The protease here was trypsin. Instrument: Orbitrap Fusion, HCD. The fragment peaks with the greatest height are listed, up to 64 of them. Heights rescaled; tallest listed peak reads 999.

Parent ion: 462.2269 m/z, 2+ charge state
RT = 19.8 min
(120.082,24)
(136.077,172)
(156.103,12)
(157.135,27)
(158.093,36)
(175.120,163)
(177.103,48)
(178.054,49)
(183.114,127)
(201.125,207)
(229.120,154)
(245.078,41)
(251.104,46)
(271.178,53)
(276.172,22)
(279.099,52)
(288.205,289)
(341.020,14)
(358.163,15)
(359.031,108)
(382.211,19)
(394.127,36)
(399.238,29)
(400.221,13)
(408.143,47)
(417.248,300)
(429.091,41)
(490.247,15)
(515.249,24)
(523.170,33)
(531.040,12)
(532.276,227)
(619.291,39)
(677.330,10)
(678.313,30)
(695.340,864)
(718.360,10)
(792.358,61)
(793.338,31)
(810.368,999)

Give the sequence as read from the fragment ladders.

The precursor sits at m/z 462.2269 with charge 2+, so the neutral mass is 922.439 Da.

y series, C-terminal end first, starting from the mass of water plus a proton (19.018):
y1 175.120: +156.102 = R
y2 288.205: +113.085 = L/I
y3 417.248: +129.043 = E
y4 532.276: +115.028 = D
y5 695.340: +163.064 = Y
y6 810.368: +115.028 = D
The whole peptide (MH+) lies 113.08 above the last y ion, matching L/I

IDYDELR matches; calculated mass 922.440 Da. Caveat: nothing in these steps tells L from I.

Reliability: confident, 99%
Fragment matches: y1+ (175.120); y2+ (288.205); y3+ (417.248); y4+ (532.276); y5+ (695.340); y6+ (810.368); b2+ (229.120); y1-NH3+ (158.093); y2-NH3+ (271.178); y3-H2O+ (399.238); y3-NH3+ (400.221); y4-NH3+ (515.249); y5-H2O+ (677.330); y5-NH3+ (678.313); y6-H2O+ (792.358); y6-NH3+ (793.338); a2+ (201.125); internal-DE (245.078); internal-DY-CO (251.104); internal-DY (279.099); internal-DEL (358.163); internal-DYD (394.127); internal-YDE (408.143); internal-DYDE (523.170); imm(Y) (136.077)